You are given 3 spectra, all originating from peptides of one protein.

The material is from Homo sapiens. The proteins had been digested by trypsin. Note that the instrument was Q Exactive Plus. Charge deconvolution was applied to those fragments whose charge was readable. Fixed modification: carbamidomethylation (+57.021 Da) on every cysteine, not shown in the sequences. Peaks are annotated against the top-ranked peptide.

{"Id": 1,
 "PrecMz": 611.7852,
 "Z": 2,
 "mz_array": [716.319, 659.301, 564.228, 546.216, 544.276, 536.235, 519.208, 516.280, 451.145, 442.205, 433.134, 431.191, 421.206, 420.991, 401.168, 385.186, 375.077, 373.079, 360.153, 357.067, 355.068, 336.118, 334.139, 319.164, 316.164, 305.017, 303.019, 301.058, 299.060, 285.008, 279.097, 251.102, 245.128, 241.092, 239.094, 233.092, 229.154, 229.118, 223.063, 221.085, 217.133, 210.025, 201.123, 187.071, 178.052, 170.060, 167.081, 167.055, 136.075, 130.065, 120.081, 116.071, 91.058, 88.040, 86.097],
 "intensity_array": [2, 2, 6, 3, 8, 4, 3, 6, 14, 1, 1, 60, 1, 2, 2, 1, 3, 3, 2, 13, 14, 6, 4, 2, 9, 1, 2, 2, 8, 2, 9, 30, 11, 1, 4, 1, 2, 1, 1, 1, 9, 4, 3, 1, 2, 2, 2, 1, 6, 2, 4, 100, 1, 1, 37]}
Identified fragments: 86.097: imm(L/I), 88.040: a1, 116.071: y1, 120.081: imm(F), 136.075: imm(Y), 187.071: int(AD), 201.123: int(DL-28), 217.133: int(PF-28), 229.118: int(DL), 229.154: y2, 245.128: int(PF), 251.102: a2, 279.097: b2, 316.164: int(PFA), 334.139: int(FAD), 336.118: b3, 431.191: int(PFAD), 433.134: b4-18, 451.145: b4, 536.235: a5, 544.276: y5-18, 546.216: b5-18, 564.228: b5
Top candidate: DYGDLPFADIP (99%)

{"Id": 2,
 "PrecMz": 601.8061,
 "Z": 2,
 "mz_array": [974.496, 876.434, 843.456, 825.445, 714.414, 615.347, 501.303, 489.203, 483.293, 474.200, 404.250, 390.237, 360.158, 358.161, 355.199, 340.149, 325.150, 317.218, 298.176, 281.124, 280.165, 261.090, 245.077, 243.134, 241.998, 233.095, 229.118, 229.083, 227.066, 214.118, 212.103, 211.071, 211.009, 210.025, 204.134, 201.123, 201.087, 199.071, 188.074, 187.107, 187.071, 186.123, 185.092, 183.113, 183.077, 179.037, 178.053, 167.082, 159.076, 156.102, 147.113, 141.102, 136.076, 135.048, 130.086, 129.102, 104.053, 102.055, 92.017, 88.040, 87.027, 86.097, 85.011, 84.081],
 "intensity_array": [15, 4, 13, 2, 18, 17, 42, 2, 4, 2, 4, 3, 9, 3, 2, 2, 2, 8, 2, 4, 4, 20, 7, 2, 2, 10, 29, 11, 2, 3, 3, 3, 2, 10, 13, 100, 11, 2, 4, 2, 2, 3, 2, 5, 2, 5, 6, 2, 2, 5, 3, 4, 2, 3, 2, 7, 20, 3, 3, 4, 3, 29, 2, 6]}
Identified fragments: 84.081: imm(K-17), 86.097: imm(L/I), 88.040: a1, 102.055: imm(E), 104.053: imm(M), 129.102: y1-18, 130.086: y1-17, 147.113: y1, 167.082: int(PS-18), 185.092: int(PS), 186.123: y2-18, 187.107: y2-17, 201.123: a2, 204.134: y2, 212.103: int(NP), 214.118: int(VN), 229.118: b2, 233.095: int(ME-28), 261.090: int(ME), 280.165: int(PSL-18), 298.176: int(PSL), 317.218: y3, 355.199: int(PSLG), 360.158: b3, 404.250: y4, 474.200: int(MEVN), 483.293: y5-18, 489.203: b4, 501.303: y5, 615.347: y6, 714.414: y7, 825.445: y8-18, 843.456: y8, 974.496: y9
Top candidate: DIMEVNPSLGK (99%)

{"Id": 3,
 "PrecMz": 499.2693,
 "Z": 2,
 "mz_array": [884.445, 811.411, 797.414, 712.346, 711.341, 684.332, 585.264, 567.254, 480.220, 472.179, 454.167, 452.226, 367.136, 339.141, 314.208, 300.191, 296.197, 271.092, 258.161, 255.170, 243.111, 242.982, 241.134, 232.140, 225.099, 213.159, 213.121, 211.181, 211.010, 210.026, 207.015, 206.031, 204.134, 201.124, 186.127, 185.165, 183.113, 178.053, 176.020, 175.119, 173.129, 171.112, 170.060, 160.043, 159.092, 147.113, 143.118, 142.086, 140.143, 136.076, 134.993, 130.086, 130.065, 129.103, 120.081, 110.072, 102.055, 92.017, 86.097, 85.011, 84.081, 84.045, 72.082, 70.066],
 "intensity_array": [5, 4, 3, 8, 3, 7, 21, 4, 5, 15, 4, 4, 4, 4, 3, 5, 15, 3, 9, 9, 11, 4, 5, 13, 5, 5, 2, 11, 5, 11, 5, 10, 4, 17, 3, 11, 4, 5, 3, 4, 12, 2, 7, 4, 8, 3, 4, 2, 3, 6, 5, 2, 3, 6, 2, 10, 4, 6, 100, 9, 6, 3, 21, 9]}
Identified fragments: 72.082: imm(V), 86.097: imm(L/I), 110.072: imm(H), 143.118: int(LG-28), 171.112: int(LG), 173.129: a2, 183.113: b2-18, 185.165: int(LV-28), 201.124: b2, 213.159: int(LV), 225.099: y2-18, 243.111: y2, 296.197: b3-18, 300.191: int(SLV), 314.208: b3, 367.136: int(GGDH), 454.167: y5-18, 472.179: y5, 567.254: y6-18, 585.264: y6, 684.332: y7, 797.414: y8, 884.445: y9
Top candidate: ISLVLGGDHS (99%)

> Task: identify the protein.
Arginase-1 (ARG1, P05089).

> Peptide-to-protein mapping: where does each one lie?
DYGDLPFADIP (49-59), ISLVLGGDHS (93-102), DIMEVNPSLGK (274-284).

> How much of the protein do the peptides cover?
10% (32 of 322 residues).